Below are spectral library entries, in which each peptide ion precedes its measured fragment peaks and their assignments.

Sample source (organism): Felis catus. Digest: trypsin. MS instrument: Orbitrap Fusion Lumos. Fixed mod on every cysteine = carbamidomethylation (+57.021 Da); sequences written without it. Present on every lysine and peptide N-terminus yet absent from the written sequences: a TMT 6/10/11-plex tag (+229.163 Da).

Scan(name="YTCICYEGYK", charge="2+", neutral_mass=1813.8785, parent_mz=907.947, peakList={119.64: 14, 124.68: 13, 134.09: 16, 136.59: 14, 139.44: 14, 146.06: 15, 155.08: 19, 166.72: 16, 207.52: 16, 230.17: (100, "cleaved tag"), 281.52: 19, 376.27: (62, "y1+"), 393.23: (30, "b1+"), 426.40: 20, 553.84: 20, 589.43: 19, 596.36: (52, "y3+"), 600.31: 25, 654.31: (24, "b3+"), 675.30: 25, 712.36: 19, 713.41: 21, 812.36: 42, 820.05: 20, 854.51: 25, 898.94: (22, "parent-H2O++"), 981.56: 20, 1030.47: (24, "y6-H2O+"), 1048.50: (46, "y6+"), 1214.09: 24, 1219.53: (34, "b7+"), 1276.57: (25, "b8+"), 1422.66: (31, "y9+"), 1657.75: 61})
Probability: 0.99

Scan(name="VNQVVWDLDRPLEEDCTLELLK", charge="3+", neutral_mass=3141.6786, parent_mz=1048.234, peakList={101.87: 10, 133.12: 11, 133.63: 11, 136.96: 11, 150.22: 13, 162.47: 13, 178.24: 81, 189.23: 16, 197.10: 15, 199.75: 16, 209.35: 16, 230.17: (100, "cleaved tag"), 243.11: 16, 249.00: 15, 293.82: 15, 301.24: (22, "a1+"), 329.24: (36, "b1+"), 376.27: (70, "y1+"), 443.28: (27, "b2+"), 473.33: 24, 571.34: (23, "b3+"), 602.44: (24, "y3+"), 670.41: (27, "b4+"), 728.40: 18, 769.47: (36, "b5+"), 772.94: 20, 856.63: 19, 883.49: 17, 906.36: 21, 913.88: 20, 914.99: 19, 923.49: 29, 1019.52: (36, "b15++"), 1037.55: 46, 1041.53: 23, 1042.88: 28, 1070.58: (27, "b7+"), 1071.58: (30, "b7+ iso1"), 1113.99: 19, 1237.65: 34, 1271.62: 48, 1298.67: 22, 1493.80: 19, 1494.28: 54})
Probability: 0.99

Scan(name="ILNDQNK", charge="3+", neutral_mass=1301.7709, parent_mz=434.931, peakList={101.07: (5, "immonium Q"), 102.05: 3, 110.07: 33, 110.89: 3, 116.07: 4, 117.36: 3, 120.08: 18, 122.27: 3, 133.06: 4, 133.49: 4, 135.39: 4, 136.08: 13, 147.11: 5, 157.12: 4, 159.09: 7, 173.57: 3, 175.12: 21, 176.16: 7, 185.09: 8, 188.16: 6, 210.95: 7, 230.15: 4, 230.17: (100, "cleaved tag"), 244.88: 5, 248.18: 10, 267.11: 7, 277.16: 5, 313.24: 12, 315.26: (22, "a1+"), 322.85: 15, 325.25: 4, 330.27: 7, 340.87: 18, 343.25: (65, "b1+"), 367.23: 10, 375.27: 5, 376.27: (75, "y1+"), 384.25: 4, 386.26: 5, 417.24: 8, 427.18: 4, 443.22: 6, 456.34: (33, "b2+"), 473.29: (9, "y2-NH3+"), 487.27: 6, 489.36: 8, 490.32: (30, "y2+"), 537.28: 7, 558.31: 5, 559.32: 5, 570.38: (26, "b3+"), 572.43: 5, 573.39: 19, 573.89: 29, 579.30: 6, 601.35: (8, "y3-NH3+"), 603.40: 16, 604.39: 6, 685.41: (15, "b4+"), 732.44: 7, 911.79: 5, 989.63: 7, 1108.65: 5, 1127.39: 5})
Probability: 0.99

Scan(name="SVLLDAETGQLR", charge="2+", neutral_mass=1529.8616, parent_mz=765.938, peakList={110.07: 11, 120.08: 11, 136.07: 10, 148.22: 19, 148.23: 34, 148.25: 53, 148.25: 33, 148.26: 19, 148.28: 10, 175.12: (51, "y1+"), 176.16: 16, 178.24: 22, 230.17: (100, "cleaved tag"), 246.15: 20, 248.18: 28, 271.17: (12, "y2-NH3+"), 286.37: 10, 289.20: (17, "a1+"), 302.68: 16, 315.20: 11, 317.20: (31, "b1+"), 329.24: 13, 351.19: 27, 376.27: 33, 388.27: (25, "a2+"), 416.27: (53, "b2+"), 441.19: 10, 458.75: 16, 459.26: 17, 489.24: 14, 517.32: 13, 529.35: (48, "b3+"), 569.31: 10, 574.33: (29, "y5+"), 586.80: 25, 630.40: 22, 642.43: (13, "b4+"), 642.85: 11, 701.37: 16, 730.39: 11, 733.93: 43, 734.37: 19, 740.91: 12, 744.40: 17, 756.93: (28, "parent-H2O++"), 757.46: (72, "b5+"), 774.40: (99, "y7+"), 804.94: 18, 828.49: (23, "b6+"), 830.42: 12, 889.43: (32, "y8+"), 901.55: 27, 940.44: 11, 957.53: (28, "b7+"), 963.92: 10, 1002.51: (22, "y9+"), 1115.59: (39, "b9+"), 1132.62: 12, 1214.66: (24, "y11+"), 1243.67: (12, "b10+"), 1301.69: 26, 1372.73: 37, 1373.73: 63, 1376.73: 33})
Probability: 0.99

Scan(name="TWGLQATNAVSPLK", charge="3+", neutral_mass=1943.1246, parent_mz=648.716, peakList={101.07: (21, "immonium Q"), 102.05: 7, 103.66: 5, 104.05: 6, 110.07: 18, 120.08: 21, 136.08: 35, 141.10: 9, 151.56: 7, 173.13: 8, 173.15: 8, 175.12: 13, 178.24: 24, 181.42: 8, 183.15: 9, 185.09: 11, 216.10: 15, 230.17: (100, "cleaved tag"), 248.18: 10, 272.17: 10, 293.71: (26, "y3++"), 315.26: 9, 327.05: 10, 343.25: 12, 376.27: (89, "y1+"), 388.16: 11, 390.12: 9, 408.23: 15, 428.26: 9, 473.32: 11, 475.34: 11, 487.32: 9, 489.36: (39, "y2+"), 517.29: (14, "b2+"), 523.34: 21, 542.29: 11, 570.38: 13, 574.32: (26, "b3+"), 586.41: (64, "y3+"), 586.82: 53, 616.84: 38, 673.44: (70, "y4+"), 687.40: (47, "b4+"), 694.28: 12, 772.51: (19, "y5+"), 774.43: 22, 787.47: (11, "a5+"), 815.46: (43, "b5+"), 855.48: 11, 886.50: (17, "b6+"), 920.22: 10, 954.52: 11, 972.46: 10, 987.54: (13, "b7+"), 1140.63: 13, 1141.64: 35, 1168.36: 9, 1172.62: (12, "b9+"), 1607.26: 11, 1768.82: 12})
Probability: 0.99